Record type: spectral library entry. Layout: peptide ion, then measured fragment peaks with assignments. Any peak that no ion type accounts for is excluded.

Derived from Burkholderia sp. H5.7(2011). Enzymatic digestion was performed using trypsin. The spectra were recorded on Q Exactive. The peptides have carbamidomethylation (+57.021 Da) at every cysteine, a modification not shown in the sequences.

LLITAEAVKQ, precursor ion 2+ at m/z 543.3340
84.045	5	Imm-E-H2O
84.081	13	Imm-K-NH3
86.097	100	Imm-L/I
101.071	4	Imm-Q
130.050	6	y1-NH3
147.077	11	y1
171.113	2	internal-AV
173.093	4	internal-TA
187.144	8	internal-IT-CO
197.129	3	internal-IT-H2O
199.181	77	a2
201.088	4	internal-AE
215.139	9	internal-IT
227.176	61	b2
228.171	8	internal-VK
258.145	3	y2-NH3
272.124	6	internal-AEA
275.172	34	y2
302.134	4	internal-TAE
340.262	2	b3
371.193	4	internal-AEAV
373.172	15	internal-TAEA
374.240	9	y3
415.220	2	internal-ITAE
445.280	7	y4
574.319	9	y5
645.358	16	y6
728.397	2	y7-H2O
746.405	29	y7
859.491	29	y8
Chance of being right: 0.99